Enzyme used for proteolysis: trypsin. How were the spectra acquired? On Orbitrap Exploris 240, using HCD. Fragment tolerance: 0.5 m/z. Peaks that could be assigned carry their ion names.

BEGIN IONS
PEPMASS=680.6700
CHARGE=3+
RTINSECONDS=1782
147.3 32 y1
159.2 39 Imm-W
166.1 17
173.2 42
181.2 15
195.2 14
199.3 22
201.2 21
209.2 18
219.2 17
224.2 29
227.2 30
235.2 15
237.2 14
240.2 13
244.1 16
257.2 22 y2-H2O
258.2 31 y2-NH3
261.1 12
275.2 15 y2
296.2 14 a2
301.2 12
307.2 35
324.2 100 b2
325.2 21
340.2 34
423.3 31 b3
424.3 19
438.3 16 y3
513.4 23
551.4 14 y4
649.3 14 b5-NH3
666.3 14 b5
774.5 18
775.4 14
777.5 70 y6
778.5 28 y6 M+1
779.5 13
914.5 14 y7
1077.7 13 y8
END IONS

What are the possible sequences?
1. WHVDQPTVYHPELYQK: 99%

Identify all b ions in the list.
b2, b3 and b5.

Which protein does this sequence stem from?
Hexamerin 70b (Hex70b, Q6J4Q1), residues 43 to 58.